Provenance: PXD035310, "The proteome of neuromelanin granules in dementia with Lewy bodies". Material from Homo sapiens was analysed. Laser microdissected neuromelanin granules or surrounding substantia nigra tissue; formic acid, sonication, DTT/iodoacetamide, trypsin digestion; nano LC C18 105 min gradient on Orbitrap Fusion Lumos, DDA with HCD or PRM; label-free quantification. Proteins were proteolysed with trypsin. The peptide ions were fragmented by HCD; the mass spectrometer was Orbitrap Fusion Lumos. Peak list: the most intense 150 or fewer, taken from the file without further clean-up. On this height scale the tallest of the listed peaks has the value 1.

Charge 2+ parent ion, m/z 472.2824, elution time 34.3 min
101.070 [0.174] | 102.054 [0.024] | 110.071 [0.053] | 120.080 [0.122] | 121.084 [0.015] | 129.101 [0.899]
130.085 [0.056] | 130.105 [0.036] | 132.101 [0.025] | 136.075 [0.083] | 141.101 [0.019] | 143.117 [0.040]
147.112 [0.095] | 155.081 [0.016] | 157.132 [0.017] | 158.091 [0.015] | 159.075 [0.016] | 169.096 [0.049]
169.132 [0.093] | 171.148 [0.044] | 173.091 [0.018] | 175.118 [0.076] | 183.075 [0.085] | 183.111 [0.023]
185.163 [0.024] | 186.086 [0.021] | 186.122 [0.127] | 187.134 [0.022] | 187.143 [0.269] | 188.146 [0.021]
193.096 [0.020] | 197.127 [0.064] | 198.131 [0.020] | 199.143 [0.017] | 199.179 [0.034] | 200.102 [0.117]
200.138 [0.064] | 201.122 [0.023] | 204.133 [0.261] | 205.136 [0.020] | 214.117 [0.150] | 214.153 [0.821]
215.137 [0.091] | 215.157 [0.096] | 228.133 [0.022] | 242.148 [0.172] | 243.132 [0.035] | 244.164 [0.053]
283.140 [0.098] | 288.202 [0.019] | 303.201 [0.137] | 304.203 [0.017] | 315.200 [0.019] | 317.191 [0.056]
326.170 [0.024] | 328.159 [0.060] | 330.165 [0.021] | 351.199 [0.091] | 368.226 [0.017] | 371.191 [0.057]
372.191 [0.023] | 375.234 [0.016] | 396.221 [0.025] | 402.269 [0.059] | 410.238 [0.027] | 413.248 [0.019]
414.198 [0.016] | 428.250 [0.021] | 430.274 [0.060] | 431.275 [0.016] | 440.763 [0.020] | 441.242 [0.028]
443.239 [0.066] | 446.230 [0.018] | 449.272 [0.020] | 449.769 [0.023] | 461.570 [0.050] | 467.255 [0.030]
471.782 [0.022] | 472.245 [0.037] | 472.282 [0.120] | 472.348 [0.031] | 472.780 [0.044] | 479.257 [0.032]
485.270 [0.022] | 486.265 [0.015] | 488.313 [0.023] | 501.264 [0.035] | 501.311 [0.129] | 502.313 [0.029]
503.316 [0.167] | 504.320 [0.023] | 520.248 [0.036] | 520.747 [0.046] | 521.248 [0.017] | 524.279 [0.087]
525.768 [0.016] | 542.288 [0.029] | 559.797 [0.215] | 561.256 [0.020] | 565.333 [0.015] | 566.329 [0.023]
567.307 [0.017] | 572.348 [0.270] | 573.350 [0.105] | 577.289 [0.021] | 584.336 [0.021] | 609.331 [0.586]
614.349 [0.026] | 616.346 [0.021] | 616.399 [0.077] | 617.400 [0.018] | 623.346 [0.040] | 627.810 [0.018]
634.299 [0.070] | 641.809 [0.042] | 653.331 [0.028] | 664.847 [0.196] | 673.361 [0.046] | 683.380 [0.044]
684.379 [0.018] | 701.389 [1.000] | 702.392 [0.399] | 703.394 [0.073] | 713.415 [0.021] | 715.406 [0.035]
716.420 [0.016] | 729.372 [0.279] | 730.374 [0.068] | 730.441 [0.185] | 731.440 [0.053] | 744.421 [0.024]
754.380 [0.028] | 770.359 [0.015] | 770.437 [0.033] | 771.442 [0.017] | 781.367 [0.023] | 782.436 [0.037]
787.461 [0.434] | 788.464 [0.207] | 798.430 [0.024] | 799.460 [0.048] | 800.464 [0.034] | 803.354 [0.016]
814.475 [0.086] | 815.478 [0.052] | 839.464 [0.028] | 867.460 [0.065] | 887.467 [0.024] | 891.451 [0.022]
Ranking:
  [Carbamidomethyl]-VGNLTVVGK, probability 85%
Modified residues: carbamidomethylation on the N-terminus; Molecular formula: C41H74N12O13; Calculated monoisotopic mass: 942.5498 Da; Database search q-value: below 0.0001; Organism: Homo sapiens; Observed mass: 942.550 Da; Order taken from the database: none
Fragment annotation:
  129.101 a1
  130.085 y1-NH3
  130.105 a1 13C
  147.112 y1
  186.122 a2
  204.133 y2
  205.136 y2 13C
  214.117 b2
  303.201 y3
  304.203 y3 13C
  328.159 b3
  402.269 y4
  413.248 a4
  428.250 internal NLTV
  441.242 b4
  472.282 precursor 2+
  472.780 precursor 2+ 13C
  503.316 y5
  504.320 y5 13C
  524.279 b5-H2O
  542.288 b5
  616.399 y6
  617.400 y6 13C
  623.346 b6-H2O
  713.415 y7-NH3
  730.441 y7
  731.440 y7 13C
  770.437 y8-NH3
  771.442 y8-NH3 13C
  787.461 y8
  788.464 y8 13C